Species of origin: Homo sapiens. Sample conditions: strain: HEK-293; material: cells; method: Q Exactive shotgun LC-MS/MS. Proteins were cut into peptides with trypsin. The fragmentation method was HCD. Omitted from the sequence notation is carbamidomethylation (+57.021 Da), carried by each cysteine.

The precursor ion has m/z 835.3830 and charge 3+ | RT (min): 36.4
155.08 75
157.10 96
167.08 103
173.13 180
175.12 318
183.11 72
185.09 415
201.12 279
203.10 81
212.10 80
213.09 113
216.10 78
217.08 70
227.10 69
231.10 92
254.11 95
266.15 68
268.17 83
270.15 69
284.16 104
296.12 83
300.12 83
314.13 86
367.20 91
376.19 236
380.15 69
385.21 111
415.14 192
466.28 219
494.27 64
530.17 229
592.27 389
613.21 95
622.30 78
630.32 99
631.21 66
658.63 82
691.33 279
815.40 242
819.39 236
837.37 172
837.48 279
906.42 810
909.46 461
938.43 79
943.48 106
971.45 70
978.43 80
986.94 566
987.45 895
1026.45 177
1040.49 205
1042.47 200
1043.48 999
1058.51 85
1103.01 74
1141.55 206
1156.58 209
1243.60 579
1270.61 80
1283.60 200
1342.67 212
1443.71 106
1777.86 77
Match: LSTTEPSDDDTVSLHSQVSESNR [99%]
Modified residues: none; Chemical formula: C100H162N30O45; Mass error: -1.5 ppm; Cleavages seen: 14 of 22; Neutral mass: 2503.127 Da; Residues whose order the peaks leave open: L1-S2, T3-E5, S7-D10, S19-E20, S21-N22
Identified fragments: y1 (175.12); y3 (376.19); y5 (592.27); y6 (691.33); y7 (819.39); y8 (906.42); y9 (1043.48); y10 (1156.58); y11 (1243.60); y11²⁺ (622.30); y12 (1342.67); y13 (1443.71); y17²⁺ (938.43); y18²⁺ (986.94); b2 (201.12); y9-NH3 (1026.45); y18-NH3²⁺ (978.43); b2-H2O (183.11); b3-H2O (284.16); b4-H2O (385.21); a2 (173.13); int PS-CO (157.10); int PS-H2O (167.08); int PS (185.09); int TT (203.10); int TE-H2O (213.09); int SQ (216.10); int DT (217.08); int EP (227.10); int TE (231.10); int EPS-H2O (296.12); int PSD (300.12); int EPS (314.13); int PSDD (415.14); int PSDDD (530.17); y18²⁺ M+1 (987.45)